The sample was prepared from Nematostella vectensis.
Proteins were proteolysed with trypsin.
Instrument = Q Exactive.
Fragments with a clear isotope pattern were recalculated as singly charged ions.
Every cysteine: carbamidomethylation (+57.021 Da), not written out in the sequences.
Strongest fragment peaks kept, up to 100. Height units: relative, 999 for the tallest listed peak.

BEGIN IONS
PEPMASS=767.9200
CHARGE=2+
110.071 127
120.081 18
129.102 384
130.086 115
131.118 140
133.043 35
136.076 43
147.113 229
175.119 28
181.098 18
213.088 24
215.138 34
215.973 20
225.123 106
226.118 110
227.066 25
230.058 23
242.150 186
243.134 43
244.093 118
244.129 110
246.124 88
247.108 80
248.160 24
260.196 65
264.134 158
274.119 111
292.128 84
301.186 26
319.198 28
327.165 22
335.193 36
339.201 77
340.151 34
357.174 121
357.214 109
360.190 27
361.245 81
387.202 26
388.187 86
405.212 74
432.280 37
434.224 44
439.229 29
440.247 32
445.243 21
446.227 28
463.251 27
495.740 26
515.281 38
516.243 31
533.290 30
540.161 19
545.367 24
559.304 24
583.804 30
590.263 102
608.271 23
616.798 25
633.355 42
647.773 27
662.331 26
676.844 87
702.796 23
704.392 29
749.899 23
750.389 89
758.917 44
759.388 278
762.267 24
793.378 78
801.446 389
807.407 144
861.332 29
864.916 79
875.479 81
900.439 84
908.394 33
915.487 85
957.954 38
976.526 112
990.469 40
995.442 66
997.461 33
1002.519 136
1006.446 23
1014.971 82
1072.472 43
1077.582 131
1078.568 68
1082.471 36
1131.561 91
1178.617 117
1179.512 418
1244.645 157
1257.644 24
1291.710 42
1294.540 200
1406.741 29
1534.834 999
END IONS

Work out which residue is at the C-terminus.
K, lysine.

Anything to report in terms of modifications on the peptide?
Negative.

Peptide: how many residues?
14 residues.

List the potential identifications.
KDLTTTTNDLATIK, near certain, 99%

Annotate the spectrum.
* 129.102 = y1-H2O+
* 130.086 = y1-NH3+
* 147.113 = y1+
* 226.118 = b2-H2O+
* 244.129 = b2+
* 260.196 = y2+
* 339.201 = b3-H2O+
* 357.214 = b3+
* 361.245 = y3+
* 432.280 = y4+
* 440.247 = b4-H2O+
* 495.740 = b9++
* 545.367 = y5+
* 559.304 = b5+
* 758.917 = p-H2O++
* 875.479 = y8+
* 976.526 = y9+
* 990.469 = b9+
* 1077.582 = y10+
* 1178.617 = y11+
* 1257.644 = b12-H2O+
* 1291.710 = y12+
* 1406.741 = y13+
* 1534.834 = p+

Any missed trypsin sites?
The enzyme failed to cut after K1, giving a count of 1.